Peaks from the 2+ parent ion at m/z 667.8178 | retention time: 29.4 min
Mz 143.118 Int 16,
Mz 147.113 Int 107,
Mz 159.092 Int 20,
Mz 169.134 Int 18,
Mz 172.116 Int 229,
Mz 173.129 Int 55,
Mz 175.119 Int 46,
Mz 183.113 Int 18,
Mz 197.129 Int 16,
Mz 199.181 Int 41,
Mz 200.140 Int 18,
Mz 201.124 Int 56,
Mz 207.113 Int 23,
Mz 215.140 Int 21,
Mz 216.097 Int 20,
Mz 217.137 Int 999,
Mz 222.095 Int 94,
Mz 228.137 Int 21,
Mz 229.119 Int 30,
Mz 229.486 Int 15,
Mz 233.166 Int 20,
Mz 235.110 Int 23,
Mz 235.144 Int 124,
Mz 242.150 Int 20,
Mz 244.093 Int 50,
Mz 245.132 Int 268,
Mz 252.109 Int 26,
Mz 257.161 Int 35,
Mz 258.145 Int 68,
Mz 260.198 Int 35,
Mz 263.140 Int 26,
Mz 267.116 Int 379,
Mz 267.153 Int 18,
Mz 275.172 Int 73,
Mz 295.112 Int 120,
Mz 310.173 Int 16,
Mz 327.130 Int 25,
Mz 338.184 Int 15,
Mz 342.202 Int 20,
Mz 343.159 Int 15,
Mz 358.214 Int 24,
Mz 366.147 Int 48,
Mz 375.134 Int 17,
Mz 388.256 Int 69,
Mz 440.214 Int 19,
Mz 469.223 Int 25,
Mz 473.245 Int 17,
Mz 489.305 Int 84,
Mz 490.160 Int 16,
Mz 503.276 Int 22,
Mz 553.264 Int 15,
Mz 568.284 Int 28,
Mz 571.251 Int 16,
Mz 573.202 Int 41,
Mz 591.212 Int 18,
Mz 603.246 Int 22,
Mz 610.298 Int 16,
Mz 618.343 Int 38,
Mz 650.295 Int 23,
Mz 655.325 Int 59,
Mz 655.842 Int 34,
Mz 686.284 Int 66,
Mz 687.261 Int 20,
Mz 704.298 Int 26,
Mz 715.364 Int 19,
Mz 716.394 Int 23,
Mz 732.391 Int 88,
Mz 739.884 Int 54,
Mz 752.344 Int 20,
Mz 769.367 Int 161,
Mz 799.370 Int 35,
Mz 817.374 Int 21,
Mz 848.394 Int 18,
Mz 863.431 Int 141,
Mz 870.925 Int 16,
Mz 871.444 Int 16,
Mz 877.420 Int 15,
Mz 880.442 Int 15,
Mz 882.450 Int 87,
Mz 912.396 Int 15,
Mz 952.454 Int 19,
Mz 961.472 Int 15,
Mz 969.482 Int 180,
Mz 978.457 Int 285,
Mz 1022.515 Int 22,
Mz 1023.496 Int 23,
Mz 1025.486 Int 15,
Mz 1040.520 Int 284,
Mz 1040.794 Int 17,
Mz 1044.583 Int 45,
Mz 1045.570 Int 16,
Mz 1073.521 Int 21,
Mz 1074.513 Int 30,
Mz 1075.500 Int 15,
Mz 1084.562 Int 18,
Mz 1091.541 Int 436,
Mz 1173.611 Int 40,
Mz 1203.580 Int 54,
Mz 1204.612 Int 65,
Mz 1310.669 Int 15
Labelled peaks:
y(1) 175.119
y(2) 338.184
y(3) 469.223
y(5) 655.325
y(6) 769.367
y(7) 882.450
y(8) 969.482
y(9) 1040.520
y(10) 1203.580
b(2) 295.112
b(3) 366.147
y(6)-17 752.344
y(8)-17 952.454
y(9)-18 1022.515
y(9)-17 1023.496
b(8)-18 848.394
a(2) 267.116
Likeliest peptide: MYASLNSVMYR (confidence 99%)
Formula: C58H91N15O17S2
Monoisotopic mass: 1333.6159 Da
Error: +3.9 ppm
Order not fixed by the main ion series: S7-V8

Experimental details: Sample conditions: organism: Plasmodium falciparum; strain: NF54; extract: streptavidin pull-down of biotinylated proteins; method: nanoLC-MS/MS Orbitrap Exploris 480 DDA positive mode. The peptides come from proteins digested with trypsin. Fragmentation technique: HCD.